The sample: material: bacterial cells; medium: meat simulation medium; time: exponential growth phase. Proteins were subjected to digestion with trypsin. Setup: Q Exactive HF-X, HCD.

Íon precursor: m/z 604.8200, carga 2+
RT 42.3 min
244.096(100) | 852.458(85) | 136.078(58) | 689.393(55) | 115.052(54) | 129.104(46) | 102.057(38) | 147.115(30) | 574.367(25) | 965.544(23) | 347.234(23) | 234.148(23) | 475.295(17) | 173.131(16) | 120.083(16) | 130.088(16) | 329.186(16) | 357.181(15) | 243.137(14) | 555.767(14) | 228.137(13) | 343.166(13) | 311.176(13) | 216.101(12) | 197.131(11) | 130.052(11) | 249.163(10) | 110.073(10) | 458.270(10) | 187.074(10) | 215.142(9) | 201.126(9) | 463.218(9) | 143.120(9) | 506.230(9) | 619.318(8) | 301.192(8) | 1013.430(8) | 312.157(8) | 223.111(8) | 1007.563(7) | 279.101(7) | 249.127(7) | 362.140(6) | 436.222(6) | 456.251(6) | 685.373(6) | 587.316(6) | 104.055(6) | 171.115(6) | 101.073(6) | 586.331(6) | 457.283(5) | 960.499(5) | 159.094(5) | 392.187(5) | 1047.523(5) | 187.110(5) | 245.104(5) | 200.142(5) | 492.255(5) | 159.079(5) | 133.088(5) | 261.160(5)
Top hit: GGELYDVQLSK (very high)
PTMs: none; Chemical formula: C53H85N13O19; Matched intensity: 76%; Cleavages seen: 9 of 10; Observed mass: 1207.625 Da; Order not shown by the fragments: none
Peaks accounted for: 147.115 -> y1; 234.148 -> y2; 347.234 -> y3; 475.295 -> y4; 574.367 -> y5; 689.393 -> y6; 852.458 -> y7; 965.544 -> y8; 115.052 -> b2; 244.096 -> b3; 357.181 -> b4; 129.104 -> y1-H2O; 130.088 -> y1-NH3; 457.283 -> y4-H2O; 458.270 -> y4-NH3; 216.101 -> a3; 329.186 -> a4; 159.079 -> internal GE-CO; 173.131 -> internal LS-CO; 187.074 -> internal GE; 200.142 -> internal VQ-CO; 201.126 -> internal LS; 215.142 -> internal EL-CO; 228.137 -> internal VQ; 243.137 -> internal EL; 279.101 -> internal YD; 343.166 -> internal DVQ; 392.187 -> internal LYD; 456.251 -> internal DVQL; 506.230 -> internal YDVQ; 101.073 -> imm(Q); 102.057 -> imm(E); 136.078 -> imm(Y)